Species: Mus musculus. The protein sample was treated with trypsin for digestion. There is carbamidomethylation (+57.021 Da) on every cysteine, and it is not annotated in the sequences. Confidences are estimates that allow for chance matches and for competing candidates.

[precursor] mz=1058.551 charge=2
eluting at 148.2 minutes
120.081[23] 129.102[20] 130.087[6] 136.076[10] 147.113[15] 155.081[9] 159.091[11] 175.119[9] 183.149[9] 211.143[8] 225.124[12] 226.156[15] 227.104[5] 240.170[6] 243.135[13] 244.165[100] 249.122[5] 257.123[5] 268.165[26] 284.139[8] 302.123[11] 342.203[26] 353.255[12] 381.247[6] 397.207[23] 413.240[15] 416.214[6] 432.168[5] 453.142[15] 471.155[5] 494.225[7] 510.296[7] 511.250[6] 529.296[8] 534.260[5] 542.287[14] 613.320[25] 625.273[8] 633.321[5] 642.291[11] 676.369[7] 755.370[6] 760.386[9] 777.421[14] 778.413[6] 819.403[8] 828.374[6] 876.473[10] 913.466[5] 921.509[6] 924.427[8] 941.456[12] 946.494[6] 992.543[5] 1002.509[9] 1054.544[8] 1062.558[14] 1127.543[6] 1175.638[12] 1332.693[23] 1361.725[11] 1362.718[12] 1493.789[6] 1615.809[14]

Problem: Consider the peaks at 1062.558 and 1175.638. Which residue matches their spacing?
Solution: Subtraction gives 113.080, which matches the residue mass of leucine or isoleucine (L/I) (113.084).

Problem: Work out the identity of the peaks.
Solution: 147.113 = y1, 244.165 = y2, 416.214 = y4, 529.296 = y5, 676.369 = y6, 777.421 = y7, 876.473 = y8, 1062.558 = y9, 1175.638 = y10, 1361.725 = y11, 211.143 = b2, 268.165 = b3, 381.247 = b4, 510.296 = b5, 755.370 = b7, 941.456 = b8, 1054.544 = b9, 129.102 = y1-H2O, 130.087 = y1-NH3, 226.156 = y2-H2O, 760.386 = y7-NH3, 924.427 = b8-NH3, 183.149 = a2, 240.170 = a3, 353.255 = a4, 155.081 = internal-PG, 225.124 = internal-LE-H2O, 243.135 = internal-LE, 249.122 = internal-TF, 397.207 = internal-PGLE, 432.168 = internal-NMW, 511.250 = internal-PGLEN, 642.291 = internal-PGLENM, 120.081 = Imm-F, 159.091 = Imm-W, 1362.718 = y11 isotope

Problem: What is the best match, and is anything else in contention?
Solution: LPGLENMWLWVTFLGDPK
Certainty: 99%

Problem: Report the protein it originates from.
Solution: Glucose-6-phosphatase 3 (G6pc3, Q6NSQ9), residues 19 to 36.

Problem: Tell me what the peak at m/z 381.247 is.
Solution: The signal at m/z 381.247 corresponds to b4, namely the first 4 residues (LPGL), charge 1+.

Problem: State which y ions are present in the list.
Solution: y1, y2, y4, y5, y6, y7, y8, y9, y10 and y11.